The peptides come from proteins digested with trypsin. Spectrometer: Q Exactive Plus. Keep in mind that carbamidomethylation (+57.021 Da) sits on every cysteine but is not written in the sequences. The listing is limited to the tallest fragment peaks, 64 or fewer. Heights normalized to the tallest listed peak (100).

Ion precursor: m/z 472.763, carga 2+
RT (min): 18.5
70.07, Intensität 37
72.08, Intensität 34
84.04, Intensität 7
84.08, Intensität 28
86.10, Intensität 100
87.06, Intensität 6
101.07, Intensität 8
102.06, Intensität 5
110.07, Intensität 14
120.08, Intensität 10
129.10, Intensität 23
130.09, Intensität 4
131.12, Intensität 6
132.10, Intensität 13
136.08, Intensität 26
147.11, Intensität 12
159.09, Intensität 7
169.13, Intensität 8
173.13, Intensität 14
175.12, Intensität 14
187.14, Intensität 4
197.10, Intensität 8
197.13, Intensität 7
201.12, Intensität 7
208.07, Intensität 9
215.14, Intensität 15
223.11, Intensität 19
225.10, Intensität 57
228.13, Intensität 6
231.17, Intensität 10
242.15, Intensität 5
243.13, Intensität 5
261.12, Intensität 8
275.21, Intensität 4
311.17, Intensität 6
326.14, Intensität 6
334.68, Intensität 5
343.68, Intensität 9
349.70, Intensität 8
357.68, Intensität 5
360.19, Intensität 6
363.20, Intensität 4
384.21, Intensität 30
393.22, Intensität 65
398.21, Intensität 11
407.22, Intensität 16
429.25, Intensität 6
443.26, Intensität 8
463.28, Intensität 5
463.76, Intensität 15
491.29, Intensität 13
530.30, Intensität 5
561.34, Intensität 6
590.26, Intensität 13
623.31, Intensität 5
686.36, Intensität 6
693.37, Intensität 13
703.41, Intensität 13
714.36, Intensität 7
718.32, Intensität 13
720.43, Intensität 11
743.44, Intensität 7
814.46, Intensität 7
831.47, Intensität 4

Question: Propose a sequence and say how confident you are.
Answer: SHTKPYVL
How sure: 0.98

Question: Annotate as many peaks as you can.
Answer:
86.10	Imm-L/I
225.10	b2
70.07	Imm-P
72.08	Imm-V
84.08	Imm-K-NH3
136.08	Imm-Y
407.22	b7++
463.76	precursor-H2O++
110.07	Imm-H
703.41	y6-NH3
491.29	y4
132.10	y1
398.21	b7-H2O++
720.43	y6
231.17	y2
197.10	a2
261.12	internal PY
714.36	b6
326.14	b3
429.25	y7++
686.36	a6
360.19	internal PYV
357.68	b6++

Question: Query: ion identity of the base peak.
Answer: The peak at m/z 86.10 comes from Imm-L/I, that is, the immonium ion of leucine or isoleucine.

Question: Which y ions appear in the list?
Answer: y1, y2, y4, y6 and y7.

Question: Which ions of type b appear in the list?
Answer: b2, b3, b6 and b7.

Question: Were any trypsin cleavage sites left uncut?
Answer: No missed cleavages.